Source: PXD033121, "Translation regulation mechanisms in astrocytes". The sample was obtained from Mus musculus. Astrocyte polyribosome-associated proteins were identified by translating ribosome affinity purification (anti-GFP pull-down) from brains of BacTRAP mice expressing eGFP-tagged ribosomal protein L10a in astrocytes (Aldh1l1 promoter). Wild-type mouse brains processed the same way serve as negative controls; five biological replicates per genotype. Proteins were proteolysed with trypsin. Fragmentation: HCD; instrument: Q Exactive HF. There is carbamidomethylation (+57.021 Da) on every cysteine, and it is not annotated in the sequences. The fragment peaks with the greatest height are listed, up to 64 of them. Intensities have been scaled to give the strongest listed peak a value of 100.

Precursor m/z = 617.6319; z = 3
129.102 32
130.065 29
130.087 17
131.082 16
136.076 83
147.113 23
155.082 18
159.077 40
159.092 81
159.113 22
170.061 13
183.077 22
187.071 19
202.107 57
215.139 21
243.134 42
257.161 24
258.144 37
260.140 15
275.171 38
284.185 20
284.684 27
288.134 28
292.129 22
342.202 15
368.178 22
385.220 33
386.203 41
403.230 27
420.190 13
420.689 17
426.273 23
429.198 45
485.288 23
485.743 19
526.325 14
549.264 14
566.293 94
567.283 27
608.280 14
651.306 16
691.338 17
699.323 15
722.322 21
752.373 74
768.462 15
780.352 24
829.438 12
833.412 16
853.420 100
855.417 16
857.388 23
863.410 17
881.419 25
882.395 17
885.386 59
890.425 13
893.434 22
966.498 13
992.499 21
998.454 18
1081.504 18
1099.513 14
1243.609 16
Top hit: AS[+27.9949]GNIHNYLTWYQQK (likely); [+27.9949]-ASGNIHNYLTWYQQK (long shot)
Precursor neutral mass: 1849.874 Da
Peak labels for the first candidate:
853.420  y_6
566.293  y_4
136.076  Y immonium
159.092  W immonium
752.373  y_5
885.386  b_8
386.203  y_3-NH3
159.077  a_2
275.171  y_2
258.144  y_2-NH3
385.220  y_3-H2O
129.102  y_1-H2O
288.134  int TW
403.230  y_3
881.419  y_14-H2O++
780.352  b_13-NH3++
257.161  y_2-H2O
857.388  a_8
147.113  y_1
292.129  int YQ
368.178  y_5-NH3++
722.322  b_7
215.139  int LT
187.071  b_2
1081.504  b_10-H2O
130.087  y_1-NH3
1243.609  y_9
260.140  int TW-CO
1099.513  b_10
549.264  y_4-NH3
608.280  b_6
890.425  y_14++
966.498  y_7
420.190  int YQQ